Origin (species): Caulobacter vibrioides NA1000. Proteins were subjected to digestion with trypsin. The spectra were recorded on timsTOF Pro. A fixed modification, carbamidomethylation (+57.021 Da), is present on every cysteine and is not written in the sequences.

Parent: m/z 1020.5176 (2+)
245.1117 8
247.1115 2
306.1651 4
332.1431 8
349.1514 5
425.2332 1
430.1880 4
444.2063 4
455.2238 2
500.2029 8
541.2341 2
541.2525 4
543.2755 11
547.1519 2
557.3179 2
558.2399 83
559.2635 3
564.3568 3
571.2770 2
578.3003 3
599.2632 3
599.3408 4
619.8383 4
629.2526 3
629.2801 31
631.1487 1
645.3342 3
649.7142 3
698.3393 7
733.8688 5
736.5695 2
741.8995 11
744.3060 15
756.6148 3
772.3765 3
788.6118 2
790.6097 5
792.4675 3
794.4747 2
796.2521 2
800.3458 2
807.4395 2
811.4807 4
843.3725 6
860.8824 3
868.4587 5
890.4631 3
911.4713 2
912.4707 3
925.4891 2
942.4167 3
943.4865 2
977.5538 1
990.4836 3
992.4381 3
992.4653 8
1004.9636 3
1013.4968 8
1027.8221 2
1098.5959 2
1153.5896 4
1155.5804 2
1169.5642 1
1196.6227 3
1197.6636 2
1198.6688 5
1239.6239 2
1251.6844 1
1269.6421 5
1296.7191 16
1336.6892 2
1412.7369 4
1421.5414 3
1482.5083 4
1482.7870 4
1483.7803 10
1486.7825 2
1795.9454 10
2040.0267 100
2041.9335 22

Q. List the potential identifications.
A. {"TDLNVTQLGRVVDAPESPE": 0.99}

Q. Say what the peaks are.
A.
245.11	y2 +PE
332.14	y3 +S
558.24	y5 +PE
629.28	y6 +A
744.31	y7 +D
843.37	y8 +V
1155.58	y11 +GRV
912.47	y17++
444.21	b4
543.28	b5 +V
772.38	b7 +TQ
1098.60	b10 +LGR
1197.66	b11 +V
599.34	b11++
1296.72	b12 +V
1482.79	b14 +DA
741.90	b14++
1795.95	b17 +PES
541.25	y10-NH3++
2040.03	prec

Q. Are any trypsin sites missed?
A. Yes; the enzyme missed 1, after R10.